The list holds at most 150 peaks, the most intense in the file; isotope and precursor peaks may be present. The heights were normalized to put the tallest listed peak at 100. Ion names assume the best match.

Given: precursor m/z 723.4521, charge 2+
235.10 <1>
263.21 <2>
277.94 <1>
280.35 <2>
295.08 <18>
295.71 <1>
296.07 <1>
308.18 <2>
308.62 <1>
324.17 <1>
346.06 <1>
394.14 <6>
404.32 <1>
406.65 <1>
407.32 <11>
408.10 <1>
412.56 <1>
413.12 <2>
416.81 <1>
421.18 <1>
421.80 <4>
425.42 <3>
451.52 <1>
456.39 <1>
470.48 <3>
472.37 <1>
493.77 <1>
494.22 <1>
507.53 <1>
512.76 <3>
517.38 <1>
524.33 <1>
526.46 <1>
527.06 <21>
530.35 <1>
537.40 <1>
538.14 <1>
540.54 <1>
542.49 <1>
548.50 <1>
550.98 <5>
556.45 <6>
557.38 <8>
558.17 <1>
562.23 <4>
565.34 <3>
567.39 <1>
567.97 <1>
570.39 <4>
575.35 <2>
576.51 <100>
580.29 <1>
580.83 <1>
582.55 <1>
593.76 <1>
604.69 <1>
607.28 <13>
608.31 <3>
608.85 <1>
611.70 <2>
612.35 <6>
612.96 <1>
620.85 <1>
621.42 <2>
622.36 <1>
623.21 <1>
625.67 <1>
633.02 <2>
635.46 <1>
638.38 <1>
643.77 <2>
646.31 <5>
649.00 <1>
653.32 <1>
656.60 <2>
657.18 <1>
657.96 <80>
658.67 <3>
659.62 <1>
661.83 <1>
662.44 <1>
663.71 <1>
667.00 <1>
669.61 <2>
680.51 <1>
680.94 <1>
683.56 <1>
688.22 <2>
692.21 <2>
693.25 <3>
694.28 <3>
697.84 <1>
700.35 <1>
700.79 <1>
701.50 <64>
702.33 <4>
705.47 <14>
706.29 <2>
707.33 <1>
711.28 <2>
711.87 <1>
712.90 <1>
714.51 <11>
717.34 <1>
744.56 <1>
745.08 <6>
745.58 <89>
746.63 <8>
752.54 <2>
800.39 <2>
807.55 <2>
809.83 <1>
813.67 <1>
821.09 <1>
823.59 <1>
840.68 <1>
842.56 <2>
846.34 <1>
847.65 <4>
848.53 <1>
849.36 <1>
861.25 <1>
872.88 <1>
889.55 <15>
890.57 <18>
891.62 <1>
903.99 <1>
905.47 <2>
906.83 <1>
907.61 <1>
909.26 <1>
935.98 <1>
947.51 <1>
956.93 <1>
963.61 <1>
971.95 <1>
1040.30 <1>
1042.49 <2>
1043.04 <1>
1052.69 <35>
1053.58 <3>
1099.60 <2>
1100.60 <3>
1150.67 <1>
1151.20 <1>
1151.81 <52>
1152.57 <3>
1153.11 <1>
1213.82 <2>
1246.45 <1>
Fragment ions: 295.08 y2 +YL, 394.14 y3 +V, 701.50 y6 +PPI, 800.39 y7 +V, 646.31 b3 +[+304.2071]-VLE, 745.58 b4 +V, 1052.69 b7 +PPI, 1151.81 b8 +V, 714.51 prec-18^2, 702.33 y6+i, 746.63 b4+i, 1053.58 b7+i
Match: [+304.2071]-VLEVPPIVYL
Match confidence: 99%
Alternatives: n/a
Modifications: a TMTpro tag on the N-terminus
Formula: C65[13C]7H117N11[15N]2O17
Calculated mass: 1444.8866 Da
Error: +2.1 ppm
Explained intensity: 38%
Protein's organism: Mus musculus
Observed mass: 1444.890 Da
Cleavage: one end was not made by the enzyme
Residues the ladder does not order: V1-E3, P5-I7, Y9-L10

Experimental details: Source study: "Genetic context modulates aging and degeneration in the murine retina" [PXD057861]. The analysed material came from Mus musculus. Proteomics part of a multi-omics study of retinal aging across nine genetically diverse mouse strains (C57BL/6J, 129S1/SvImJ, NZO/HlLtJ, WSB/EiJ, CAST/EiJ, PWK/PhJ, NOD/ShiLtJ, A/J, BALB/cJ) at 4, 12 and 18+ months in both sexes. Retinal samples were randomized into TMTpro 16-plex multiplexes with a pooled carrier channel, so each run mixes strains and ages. Half retinas extracted in methanol:acetonitrile:water, protein pellets resolubilized, reduced, alkylated, trypsin digested, C18 cleaned, TMTpro 16-plex labelled with pooled carrier; nanoLC 180 min on Orbitrap Eclipse with FAIMS, SPS MS3 real-time search, positive mode. Experimental condition: material: retina; mixed conditions: nine mouse strains at 4, 12 and 18 months, both sexes, plus pooled carrier channel. Enzyme used for proteolysis: trypsin. Instrument: Orbitrap Eclipse (fragmentation by CID). The fragment scans are low resolution (about ±0.5 m/z).